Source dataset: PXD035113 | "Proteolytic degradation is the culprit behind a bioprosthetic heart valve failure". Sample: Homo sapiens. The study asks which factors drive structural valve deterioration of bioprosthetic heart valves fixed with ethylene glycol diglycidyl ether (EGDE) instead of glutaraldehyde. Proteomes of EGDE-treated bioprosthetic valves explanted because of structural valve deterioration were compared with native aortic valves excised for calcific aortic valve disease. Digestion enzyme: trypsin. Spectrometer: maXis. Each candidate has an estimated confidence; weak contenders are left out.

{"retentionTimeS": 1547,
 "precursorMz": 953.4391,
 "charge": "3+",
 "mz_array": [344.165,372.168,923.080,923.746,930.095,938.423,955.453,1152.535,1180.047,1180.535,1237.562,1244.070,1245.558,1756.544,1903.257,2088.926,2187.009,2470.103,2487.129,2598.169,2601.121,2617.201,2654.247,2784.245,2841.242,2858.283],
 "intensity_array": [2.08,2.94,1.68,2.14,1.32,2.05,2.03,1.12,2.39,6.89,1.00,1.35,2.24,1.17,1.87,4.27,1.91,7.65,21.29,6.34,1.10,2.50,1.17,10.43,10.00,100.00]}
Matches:
* (+57.02)-WQQGNVFSC(+57.02)SVMHEALHNHYTQK (prob. 0.35)
Measured neutral mass: 2857.295 Da
Peak identities: 372.17 -> b2, 1180.05 -> y20^2+, 1244.07 -> y21^2+, 2088.93 -> y17, 2470.10 -> y21-17, 2487.13 -> y21, 2598.17 -> y22-17, 2858.28 -> precursor